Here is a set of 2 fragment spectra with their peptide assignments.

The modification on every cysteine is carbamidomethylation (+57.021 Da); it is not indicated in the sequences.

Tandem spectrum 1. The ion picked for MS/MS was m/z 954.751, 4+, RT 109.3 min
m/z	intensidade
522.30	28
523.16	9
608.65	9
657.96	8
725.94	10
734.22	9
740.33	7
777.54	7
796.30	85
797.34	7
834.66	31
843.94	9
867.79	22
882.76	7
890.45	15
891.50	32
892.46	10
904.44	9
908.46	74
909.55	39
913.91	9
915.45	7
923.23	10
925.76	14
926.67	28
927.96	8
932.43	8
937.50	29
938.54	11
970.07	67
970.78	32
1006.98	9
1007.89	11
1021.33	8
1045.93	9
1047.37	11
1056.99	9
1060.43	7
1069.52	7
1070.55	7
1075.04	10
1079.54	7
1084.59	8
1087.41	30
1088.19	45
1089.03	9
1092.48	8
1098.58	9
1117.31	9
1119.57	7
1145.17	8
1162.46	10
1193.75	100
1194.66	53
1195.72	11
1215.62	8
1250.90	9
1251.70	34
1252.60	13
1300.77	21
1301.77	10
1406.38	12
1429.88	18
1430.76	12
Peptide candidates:
1. LIAGPAANSLPPIVDPDPLIPCDLMDGRDAFLTLAR via the M+1 peak	85%
2. something unlisted	15%
Matched intensity: 52%
Peak annotations: 1193.75 y21²⁺, 796.30 y21³⁺, 908.46 b10, 970.07 y26³⁺, 909.55 b10 iso1, 891.50 b10-NH3, 834.66 y22³⁺, 1087.41 y19²⁺, 926.67 b19²⁺, 1300.77 y23²⁺, 1429.88 b15, 890.45 b10-H2O, 1430.76 b15 iso1, 1007.89 y27³⁺, 892.46 b10-NH3 iso1, 1098.58 y30³⁺, 1215.62 b13, 1084.59 b12-H2O, 1145.17 y20²⁺, 1119.57 y10, 777.54 b9-H2O

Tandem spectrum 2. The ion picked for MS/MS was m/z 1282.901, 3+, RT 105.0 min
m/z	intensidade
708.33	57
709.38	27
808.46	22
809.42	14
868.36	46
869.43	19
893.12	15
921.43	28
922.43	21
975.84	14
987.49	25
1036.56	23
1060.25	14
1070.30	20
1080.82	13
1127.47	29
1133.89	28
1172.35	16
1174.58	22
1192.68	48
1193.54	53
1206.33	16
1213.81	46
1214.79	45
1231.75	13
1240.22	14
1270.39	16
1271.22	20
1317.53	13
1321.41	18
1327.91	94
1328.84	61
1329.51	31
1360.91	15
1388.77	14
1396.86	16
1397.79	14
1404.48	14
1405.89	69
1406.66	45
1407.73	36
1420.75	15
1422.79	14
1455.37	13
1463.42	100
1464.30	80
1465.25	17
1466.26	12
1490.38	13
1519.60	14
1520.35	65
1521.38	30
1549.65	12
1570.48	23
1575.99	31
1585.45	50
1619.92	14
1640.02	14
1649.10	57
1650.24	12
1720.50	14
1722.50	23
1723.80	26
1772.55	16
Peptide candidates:
1. ALFAFEEIDGVDLCFFGMHVQ(deam)EYGSDCPPPNQR	95%
Matched intensity: 49%
Peak annotations: 1463.42 y25²⁺, 1327.91 y22²⁺, 1405.89 y24²⁺, 1520.35 y26²⁺, 1649.10 y28²⁺, 708.33 y6, 1192.68 b11, 868.36 y7, 1213.81 y20²⁺, 1127.47 y10, 921.43 b8, 1133.89 y19²⁺, 709.38 y6 iso1, 1036.56 b9, 1174.58 b11-H2O, 808.46 b7, 922.43 b8 iso1, 1070.30 y9, 869.43 y7 iso1, 893.12 y15²⁺, 1420.75 b13, 1360.91 b23²⁺, 809.42 b7 iso1, 1490.38 b26²⁺

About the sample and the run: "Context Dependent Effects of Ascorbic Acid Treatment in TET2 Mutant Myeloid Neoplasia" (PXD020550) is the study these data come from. Sample from Homo sapiens. Proteolysis was carried out with trypsin. Acquired on LTQ Orbitrap Elite with CID. Fragment masses are of low resolution, good to about 0.5 m/z.